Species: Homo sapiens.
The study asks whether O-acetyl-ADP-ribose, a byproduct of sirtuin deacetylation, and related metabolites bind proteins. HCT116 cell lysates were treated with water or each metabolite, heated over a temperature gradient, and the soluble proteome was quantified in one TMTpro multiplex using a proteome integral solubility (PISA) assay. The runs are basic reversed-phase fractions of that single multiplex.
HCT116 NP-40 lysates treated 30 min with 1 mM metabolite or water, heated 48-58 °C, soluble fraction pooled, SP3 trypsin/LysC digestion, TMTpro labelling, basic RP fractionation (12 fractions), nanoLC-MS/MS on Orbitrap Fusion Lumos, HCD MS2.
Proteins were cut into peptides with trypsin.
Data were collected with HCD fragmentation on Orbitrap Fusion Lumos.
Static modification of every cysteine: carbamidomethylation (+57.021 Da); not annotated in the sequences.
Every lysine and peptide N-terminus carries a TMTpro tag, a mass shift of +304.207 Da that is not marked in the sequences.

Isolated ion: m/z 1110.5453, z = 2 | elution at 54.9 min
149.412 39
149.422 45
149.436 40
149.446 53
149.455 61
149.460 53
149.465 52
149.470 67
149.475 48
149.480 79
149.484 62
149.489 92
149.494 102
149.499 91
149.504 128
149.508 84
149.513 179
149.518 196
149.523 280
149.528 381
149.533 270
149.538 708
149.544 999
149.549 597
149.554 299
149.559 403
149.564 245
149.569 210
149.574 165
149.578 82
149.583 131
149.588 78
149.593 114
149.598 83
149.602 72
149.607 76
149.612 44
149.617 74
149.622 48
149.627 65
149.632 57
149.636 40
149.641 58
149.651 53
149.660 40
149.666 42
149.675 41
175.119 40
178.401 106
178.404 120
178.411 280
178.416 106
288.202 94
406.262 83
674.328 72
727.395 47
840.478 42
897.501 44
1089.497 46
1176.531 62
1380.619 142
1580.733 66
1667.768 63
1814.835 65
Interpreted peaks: 175.119 = y_1, 288.202 = y_2, 406.262 = b_1, 674.328 = y_5, 727.395 = b_4, 840.478 = b_5, 897.501 = b_6, 1089.497 = y_9, 1176.531 = y_10, 1380.619 = y_12, 1580.733 = y_14, 1667.768 = y_15, 1814.835 = y_16
Best candidate: TFSSLGFSGTQECPELR, probable
Modified residues: only the fixed ones | Chemical formula: C90[13C]7H151N23[15N]2O32S | Theoretical neutral mass: 2219.0853 Da | Intensity explained: 10% | Cleavages seen: 11 of 16